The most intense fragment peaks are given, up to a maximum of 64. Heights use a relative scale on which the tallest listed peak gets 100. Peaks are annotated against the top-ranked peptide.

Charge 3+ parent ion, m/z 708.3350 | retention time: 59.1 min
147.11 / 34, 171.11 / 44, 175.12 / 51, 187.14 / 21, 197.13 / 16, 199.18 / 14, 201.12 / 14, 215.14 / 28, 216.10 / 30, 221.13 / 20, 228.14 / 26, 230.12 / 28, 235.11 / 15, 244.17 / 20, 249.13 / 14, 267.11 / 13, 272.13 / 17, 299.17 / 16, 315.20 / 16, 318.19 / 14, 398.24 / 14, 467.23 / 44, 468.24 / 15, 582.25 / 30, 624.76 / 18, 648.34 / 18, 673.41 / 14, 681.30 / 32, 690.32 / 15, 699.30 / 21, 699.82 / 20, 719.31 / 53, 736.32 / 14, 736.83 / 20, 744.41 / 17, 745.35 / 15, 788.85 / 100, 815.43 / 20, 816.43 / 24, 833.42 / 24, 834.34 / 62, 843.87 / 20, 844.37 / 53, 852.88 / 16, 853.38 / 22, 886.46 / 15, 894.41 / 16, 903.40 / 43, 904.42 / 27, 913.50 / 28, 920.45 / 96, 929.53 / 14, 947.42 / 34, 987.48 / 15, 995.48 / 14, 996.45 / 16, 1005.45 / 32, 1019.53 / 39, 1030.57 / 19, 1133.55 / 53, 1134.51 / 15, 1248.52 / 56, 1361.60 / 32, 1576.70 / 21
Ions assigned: 175.12 [y1 +R], 467.23 [y3 +YE], 582.25 [y4 +D], 719.31 [y5 +H], 834.34 [y6 +D], 947.42 [y7 +I], 1248.52 [y9 +DE(+57.02)], 624.76 [y9++], 1361.60 [y10 +I], 681.30 [y10++], 1576.70 [y12 +SQ], 788.85 [y12++], 852.88 [y13++ +Q], 903.40 [y14++ +T], 1005.45 [y16++ +GF], 171.11 [b2 +LG], 318.19 [b3 +F], 736.83 [y11-NH3++], 843.87 [y13-H2O++], 844.37 [y13-NH3++], 996.45 [y16-H2O++], 745.35 [b7-NH3], 216.10 [QS internal], 221.13 [FT-CO internal], 230.12 [TQ internal], 249.13 [FT internal], 853.38 [y13++ 13C]
ID: LGFTQSQIDE(+57.02)IDHDYER
Confidence in the match: 45%
Alternative assignments: LGFTQSQID(+57.02)EIDHDYER, 30%
Too few site-determining ions to place the modification firmly.

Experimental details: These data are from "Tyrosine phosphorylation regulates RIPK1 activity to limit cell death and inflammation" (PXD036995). Sample origin: Homo sapiens. Sample conditions: strain: HEK293T; material: cells; genotype: overexpression of Flag-tagged human RIPK1; treatment: anti-Flag pull-down of Flag-RIPK1; extract: anti-Flag immunoprecipitate, in-gel tryptic digest. The sample was digested using trypsin. Tandem mass spectra were obtained on Orbitrap Fusion by means of HCD fragmentation.